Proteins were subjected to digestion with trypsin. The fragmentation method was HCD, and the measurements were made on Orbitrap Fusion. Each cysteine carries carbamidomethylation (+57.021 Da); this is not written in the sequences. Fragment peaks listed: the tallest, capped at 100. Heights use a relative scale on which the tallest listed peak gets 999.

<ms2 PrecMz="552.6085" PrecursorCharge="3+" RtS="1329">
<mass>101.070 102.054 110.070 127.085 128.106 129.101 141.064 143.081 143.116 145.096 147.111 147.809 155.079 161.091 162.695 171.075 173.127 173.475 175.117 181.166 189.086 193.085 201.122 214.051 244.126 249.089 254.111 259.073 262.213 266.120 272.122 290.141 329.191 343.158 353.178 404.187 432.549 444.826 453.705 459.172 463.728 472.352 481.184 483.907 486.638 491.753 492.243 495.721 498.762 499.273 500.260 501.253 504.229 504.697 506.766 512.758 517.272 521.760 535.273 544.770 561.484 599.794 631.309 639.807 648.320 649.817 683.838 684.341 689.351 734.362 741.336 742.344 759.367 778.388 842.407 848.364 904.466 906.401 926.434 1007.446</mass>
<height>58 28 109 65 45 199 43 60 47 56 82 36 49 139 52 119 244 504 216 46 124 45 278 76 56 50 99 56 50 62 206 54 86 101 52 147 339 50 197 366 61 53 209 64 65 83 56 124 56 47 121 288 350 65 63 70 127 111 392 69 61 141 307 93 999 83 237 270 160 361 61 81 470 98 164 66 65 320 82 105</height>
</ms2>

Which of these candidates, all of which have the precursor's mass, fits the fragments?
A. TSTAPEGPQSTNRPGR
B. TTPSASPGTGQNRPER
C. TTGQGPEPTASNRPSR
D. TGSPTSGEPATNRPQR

Final answer: A, TSTAPEGPQSTNRPGR. b and y ions with a match: 10 for A, 2 for B, 1 for C and 2 for D.

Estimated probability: 99%
Peaks accounted for:
  101.070 Imm-Q
  102.054 Imm-E
  161.091 a2+
  171.075 b2-H2O+
  175.117 y1+
  189.086 b2+
  272.122 b3-H2O+
  329.191 y3+
  343.158 b4-H2O+
  506.766 y9++
  535.273 y10++
  599.794 y11++
  639.807 y12-NH3++
  648.320 y12++
  683.838 y13++
  684.341 int PQSTNR
  734.362 y14++
  741.336 b8+